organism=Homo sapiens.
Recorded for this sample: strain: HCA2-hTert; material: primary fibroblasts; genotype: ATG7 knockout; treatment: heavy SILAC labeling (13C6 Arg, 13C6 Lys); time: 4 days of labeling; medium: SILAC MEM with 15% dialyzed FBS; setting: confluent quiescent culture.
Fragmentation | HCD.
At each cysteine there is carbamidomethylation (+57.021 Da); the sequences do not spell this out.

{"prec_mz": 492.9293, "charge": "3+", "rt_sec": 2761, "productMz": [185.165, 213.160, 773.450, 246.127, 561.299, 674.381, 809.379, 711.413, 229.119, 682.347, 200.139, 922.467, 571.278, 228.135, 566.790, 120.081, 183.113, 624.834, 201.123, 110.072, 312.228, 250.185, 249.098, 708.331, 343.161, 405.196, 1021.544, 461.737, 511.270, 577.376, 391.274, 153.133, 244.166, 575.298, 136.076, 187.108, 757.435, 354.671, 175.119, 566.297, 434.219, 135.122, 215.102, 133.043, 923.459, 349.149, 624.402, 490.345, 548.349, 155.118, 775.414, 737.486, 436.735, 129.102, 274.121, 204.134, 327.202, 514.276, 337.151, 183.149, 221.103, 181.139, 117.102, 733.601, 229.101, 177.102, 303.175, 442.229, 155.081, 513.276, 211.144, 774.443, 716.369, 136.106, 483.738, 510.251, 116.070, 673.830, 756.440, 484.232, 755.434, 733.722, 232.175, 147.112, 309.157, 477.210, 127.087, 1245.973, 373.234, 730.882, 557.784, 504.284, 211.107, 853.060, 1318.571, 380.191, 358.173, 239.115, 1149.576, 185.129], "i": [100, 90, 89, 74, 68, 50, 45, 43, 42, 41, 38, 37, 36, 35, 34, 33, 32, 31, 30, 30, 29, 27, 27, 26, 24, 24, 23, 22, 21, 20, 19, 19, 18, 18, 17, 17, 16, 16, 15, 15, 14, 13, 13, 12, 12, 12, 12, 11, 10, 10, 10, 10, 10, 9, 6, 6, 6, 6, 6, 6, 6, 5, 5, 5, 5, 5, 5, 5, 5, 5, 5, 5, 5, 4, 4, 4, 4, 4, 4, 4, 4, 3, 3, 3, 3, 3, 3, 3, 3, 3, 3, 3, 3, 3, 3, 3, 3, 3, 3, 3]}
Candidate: IDVQVITHHMQR
Assignment confidence: 0.99
Mods: none; Monoisotopic mass: 1475.7667 Da; Share of listed intensity explained: 33%; Bond coverage: 11 of 11; Precursor neutral mass: 1475.766 Da; Order not fixed by the main ion series: none
Peaks accounted for: 110.072 is immonium H | 175.119 is y1 | 201.123 is a2 | 211.107 is b2-H2O | 229.119 is b2 | 303.175 is y2 | 327.202 is int VQV | 343.161 is int DVQ | 354.671 is y5²⁺ | 405.196 is y6²⁺ | 434.219 is y3 | 442.229 is int DVQV | 461.737 is y7²⁺ | 511.270 is y8²⁺ | 513.276 is b9-H2O²⁺ | 566.297 is y9-H2O²⁺ | 566.790 is y9-NH3²⁺ | 571.278 is y4 | 575.298 is y9²⁺ | 624.834 is y10²⁺ | 673.830 is y11-NH3²⁺ | 682.347 is y11²⁺ | 708.331 is y5 | 809.379 is y6 | 922.467 is y7 | 1021.544 is y8 | 1149.576 is y9